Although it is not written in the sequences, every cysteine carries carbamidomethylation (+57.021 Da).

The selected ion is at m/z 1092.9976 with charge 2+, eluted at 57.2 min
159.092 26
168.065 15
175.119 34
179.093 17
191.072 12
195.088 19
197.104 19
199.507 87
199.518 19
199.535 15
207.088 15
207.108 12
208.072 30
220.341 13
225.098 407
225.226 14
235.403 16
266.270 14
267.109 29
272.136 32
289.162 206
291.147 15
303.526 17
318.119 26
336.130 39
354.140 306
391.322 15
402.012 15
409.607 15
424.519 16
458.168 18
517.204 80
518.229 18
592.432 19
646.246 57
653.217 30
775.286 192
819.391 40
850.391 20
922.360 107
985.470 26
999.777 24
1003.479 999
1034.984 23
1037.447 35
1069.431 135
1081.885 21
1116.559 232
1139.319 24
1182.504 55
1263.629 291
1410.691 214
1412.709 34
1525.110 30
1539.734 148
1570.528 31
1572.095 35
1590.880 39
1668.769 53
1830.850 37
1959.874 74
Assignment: SHEYEEFFLPSSTLNDNR - near certain, 99%
Calculated monoisotopic mass: 2183.9760 Da
Share of listed intensity explained: 80%
Backbone bonds with an ion: 12 of 17
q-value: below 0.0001
Measured neutral mass: 2183.981 Da
Residues whose order the peaks leave open: S1-H2, P10-S11, S12-L14, N15-D16
Peak identities:
y1 175.119
a2 197.104
b2-H2O 207.088
b2 225.098
internal HE 267.109
y2-NH3 272.136
y2 289.162
b3-H2O 336.130
b3 354.140
b4 517.204
y4 518.229
b5 646.246
b6 775.286
y7 819.391
b7 922.360
y9-H2O 985.470
y9 1003.479
b8 1069.431
y10 1116.559
b9 1182.504
y11 1263.629
y12 1410.691
y13 1539.734
y14 1668.769

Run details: Sampled organism(s): Schistosoma mansoni. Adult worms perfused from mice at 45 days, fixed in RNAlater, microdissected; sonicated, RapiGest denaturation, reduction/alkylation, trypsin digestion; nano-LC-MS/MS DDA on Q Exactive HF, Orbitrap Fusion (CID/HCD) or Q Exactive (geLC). The enzyme used for digestion was trypsin.